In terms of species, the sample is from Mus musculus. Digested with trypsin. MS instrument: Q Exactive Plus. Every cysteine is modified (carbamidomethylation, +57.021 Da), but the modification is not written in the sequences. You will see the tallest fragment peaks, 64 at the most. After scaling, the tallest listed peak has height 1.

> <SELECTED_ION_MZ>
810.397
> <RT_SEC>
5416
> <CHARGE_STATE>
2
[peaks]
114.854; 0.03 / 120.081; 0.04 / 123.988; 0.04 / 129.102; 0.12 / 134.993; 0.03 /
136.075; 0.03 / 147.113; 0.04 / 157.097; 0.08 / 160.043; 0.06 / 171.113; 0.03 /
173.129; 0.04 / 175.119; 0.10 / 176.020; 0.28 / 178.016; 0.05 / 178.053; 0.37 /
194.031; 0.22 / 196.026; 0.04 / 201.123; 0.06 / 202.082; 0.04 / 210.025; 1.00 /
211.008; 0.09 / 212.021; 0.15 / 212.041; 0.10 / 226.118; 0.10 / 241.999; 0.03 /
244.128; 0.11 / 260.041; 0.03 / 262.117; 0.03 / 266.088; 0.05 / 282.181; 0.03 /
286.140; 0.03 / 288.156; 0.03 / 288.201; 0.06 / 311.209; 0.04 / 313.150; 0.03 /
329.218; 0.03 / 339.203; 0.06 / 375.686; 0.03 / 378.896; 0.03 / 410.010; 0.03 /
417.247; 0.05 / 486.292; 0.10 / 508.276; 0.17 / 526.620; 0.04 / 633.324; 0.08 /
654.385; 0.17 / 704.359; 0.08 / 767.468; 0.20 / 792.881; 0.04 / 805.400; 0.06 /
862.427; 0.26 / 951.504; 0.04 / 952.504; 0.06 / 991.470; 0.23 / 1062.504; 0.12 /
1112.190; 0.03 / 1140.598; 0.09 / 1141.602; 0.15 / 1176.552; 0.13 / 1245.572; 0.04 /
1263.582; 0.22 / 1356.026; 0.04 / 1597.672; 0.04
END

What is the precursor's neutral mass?
By the relation M = (m/z − 1.00728) × 2, M is 1618.779 Da.

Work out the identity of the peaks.
862.427 is y8+, 991.470 is y9+, 1263.582 is y12+, 1176.552 is y11+, 1062.504 is y10+, 129.102 is a2+, 244.128 is b3+, 226.118 is b3-H2O+, 175.119 is y1+, 704.359 is y6+, 157.097 is b2+, 633.324 is y5+, 805.400 is y7+, 288.201 is y2+, 339.203 is b4-H2O+, 417.247 is y3+, 1245.572 is y12-H2O+, 288.156 is int SLS

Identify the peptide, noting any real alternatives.
  GVSLSNAEGTASEEIR 99%

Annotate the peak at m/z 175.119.
Assignment for m/z 175.119: y1+, i.e. the last residue (R), charge 1+.